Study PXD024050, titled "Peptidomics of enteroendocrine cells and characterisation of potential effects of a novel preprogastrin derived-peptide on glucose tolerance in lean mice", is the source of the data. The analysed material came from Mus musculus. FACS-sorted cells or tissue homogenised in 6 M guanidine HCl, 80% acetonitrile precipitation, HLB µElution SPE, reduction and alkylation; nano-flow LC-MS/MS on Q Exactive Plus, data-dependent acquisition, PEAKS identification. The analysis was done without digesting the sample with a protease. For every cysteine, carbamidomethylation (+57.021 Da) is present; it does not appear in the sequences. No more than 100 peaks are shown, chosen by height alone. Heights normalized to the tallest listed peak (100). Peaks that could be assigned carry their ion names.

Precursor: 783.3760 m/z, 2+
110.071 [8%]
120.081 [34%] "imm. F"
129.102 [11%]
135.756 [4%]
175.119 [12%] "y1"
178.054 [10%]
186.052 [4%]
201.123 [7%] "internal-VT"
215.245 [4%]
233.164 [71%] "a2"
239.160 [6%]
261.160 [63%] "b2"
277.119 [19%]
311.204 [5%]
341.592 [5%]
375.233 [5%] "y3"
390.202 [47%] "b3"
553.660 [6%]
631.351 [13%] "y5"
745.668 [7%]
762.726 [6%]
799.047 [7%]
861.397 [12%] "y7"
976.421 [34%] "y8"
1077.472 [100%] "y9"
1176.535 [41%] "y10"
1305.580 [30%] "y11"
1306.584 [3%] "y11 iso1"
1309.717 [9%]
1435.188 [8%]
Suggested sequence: IFEVTDDDQQSLR (confidence 99%)
Elemental formula: C66H104N18O26
Calculated monoisotopic mass: 1564.7369 Da
Matched intensity: 80%
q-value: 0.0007
Source protein: Cadherin-17 (Cdh17, Q9R100)
Protein positions: 686-698
Order taken from the database: I1-F2, S11-L12